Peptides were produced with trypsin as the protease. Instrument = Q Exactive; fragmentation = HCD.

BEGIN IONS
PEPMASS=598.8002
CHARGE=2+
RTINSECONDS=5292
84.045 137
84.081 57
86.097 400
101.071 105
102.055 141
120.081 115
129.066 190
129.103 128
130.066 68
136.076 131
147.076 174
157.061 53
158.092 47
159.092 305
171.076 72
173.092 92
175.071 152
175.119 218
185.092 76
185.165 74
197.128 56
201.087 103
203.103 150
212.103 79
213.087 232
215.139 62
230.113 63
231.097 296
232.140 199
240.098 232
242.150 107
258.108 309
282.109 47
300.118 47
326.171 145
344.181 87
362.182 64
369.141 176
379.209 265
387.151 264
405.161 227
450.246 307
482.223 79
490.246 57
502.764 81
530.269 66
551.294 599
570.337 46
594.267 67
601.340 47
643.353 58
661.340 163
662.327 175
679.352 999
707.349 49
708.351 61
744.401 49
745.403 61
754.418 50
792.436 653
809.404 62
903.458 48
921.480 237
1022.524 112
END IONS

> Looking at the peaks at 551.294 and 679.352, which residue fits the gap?
Difference 128.058, in line with glutamine (Q) (residue mass 128.059).

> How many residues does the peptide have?
11 residues long.

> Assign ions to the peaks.
imm. E-H2O at 84.05, imm. L/I at 86.10, imm. Q at 101.07, imm. E at 102.06, imm. F at 120.08, a2 at 147.08, b2-H2O at 157.06, y1-NH3 at 158.09, int. TA at 173.09, b2 at 175.07, y1 at 175.12, int. TE-CO at 203.10, int. QT-H2O at 212.10, int. TE-H2O at 213.09, int. QT at 230.11, int. TE at 231.10, y2 at 232.14, int. IQ at 242.15, b3-H2O at 258.11, int. TEI-H2O at 326.17, int. TEI at 344.18, y3-NH3 at 362.18, y3 at 379.21, b4-H2O at 387.15, b4 at 405.16, y4 at 450.25, y9-H2O^2+ at 502.76, y5 at 551.29, y6-H2O at 661.34, y6-NH3 at 662.33, y6 at 679.35, y7 at 792.44, y8 at 921.48, y9 at 1022.52

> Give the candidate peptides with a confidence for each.
SSTEIQTAFGR
Reliability: near certain

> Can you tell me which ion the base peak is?
The signal at m/z 679.352 is annotated y6: the last 6 residues (QTAFGR), charge 1+.

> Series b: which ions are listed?
b2 and b4.

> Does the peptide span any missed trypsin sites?
None.